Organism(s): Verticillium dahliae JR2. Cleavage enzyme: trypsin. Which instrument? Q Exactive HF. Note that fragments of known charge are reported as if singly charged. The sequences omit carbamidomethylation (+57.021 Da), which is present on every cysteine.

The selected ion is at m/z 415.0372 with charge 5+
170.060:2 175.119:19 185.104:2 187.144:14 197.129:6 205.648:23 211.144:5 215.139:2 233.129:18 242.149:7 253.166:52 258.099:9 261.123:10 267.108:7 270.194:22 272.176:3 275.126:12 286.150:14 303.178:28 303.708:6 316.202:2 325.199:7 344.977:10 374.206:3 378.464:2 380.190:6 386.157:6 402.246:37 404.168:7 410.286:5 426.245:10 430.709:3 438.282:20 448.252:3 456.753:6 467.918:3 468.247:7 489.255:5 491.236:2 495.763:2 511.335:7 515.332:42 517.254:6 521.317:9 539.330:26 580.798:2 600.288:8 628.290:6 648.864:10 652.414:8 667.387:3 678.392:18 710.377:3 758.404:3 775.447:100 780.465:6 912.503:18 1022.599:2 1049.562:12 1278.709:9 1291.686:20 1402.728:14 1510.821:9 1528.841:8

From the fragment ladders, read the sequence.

Precursor (5+) at m/z 415.0372: neutral mass 2070.150 Da.

y ladder (C-terminus first), start = water + proton (19.018):
y1 175.119: +156.101 = R
y2 303.178: +128.059 = Q
y3 402.246: +99.068 = V
y4 515.332: +113.086 = L/I
y5 678.392: +163.060 = Y
y6 775.447: +97.055 = P
y7 912.503: +137.056 = H
y8 1049.562: +137.059 = H
y10 1291.686: +242.124 = tentatively E + L/I, or K + N, order unknown
Gap from the last y ion to MH+: 779.47 = residues not identified by this step

b series, N-terminal end first, starting from the mass of a proton (1.007):
b2 270.194: +269.187 = tentatively L/I + R, order unknown
b4 438.282: +168.088 = tentatively A + P, order unknown
b5 539.330: +101.048 = T
b6 652.414: +113.084 = L/I
b7 780.465: +128.051 = Q
b9 1022.599: +242.134 = tentatively E + L/I, or K + N, order unknown

Sequence with mass gaps: (269.187 Da)(168.088 Da)TLQ(242.134 Da)HHPYLVQR. L stands for leucine or isoleucine, which have the same mass.

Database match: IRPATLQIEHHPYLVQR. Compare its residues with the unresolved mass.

- IR: calculated 269.185, observed 269.187
- PA: calculated 168.090, observed 168.088
- IE: calculated 242.127, observed 242.134
The whole peptide comes to 2070.149 Da, against 2070.150 measured.

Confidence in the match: 0.99
Matched peaks:
y6+: 775.447
b2-NH3+: 253.166
y4+: 515.332
y3+: 402.246
y2+: 303.178
b5+: 539.330
b2+: 270.194
y10+: 1291.686
b4+: 438.282
y1+: 175.119
int. PY-CO: 233.129
y5+: 678.392
y7+: 912.503
y11-NH3+: 1402.728
y2-NH3+: 286.150
int. TL-CO: 187.144
int. HH: 275.126
y8+: 1049.562
int. PY: 261.123
b11++: 648.864
int. RPAT: 426.245
b5-H2O+: 521.317
b11-H2O+: 1278.709
b6+: 652.414
int. RPA: 325.199
int. EHH: 404.168
int. LQ: 242.149
int. EH: 267.108
a5+: 511.335
int. IEHH: 517.254
b7+: 780.465
int. TL-H2O: 197.129
int. IEH: 380.190
y7++: 456.753
int. EHH-H2O: 386.157
a4+: 410.286
y11++: 710.377
int. PYL: 374.206
y12-NH3++: 758.404
y9-H2O++: 580.798
int. TL: 215.139
b9+: 1022.599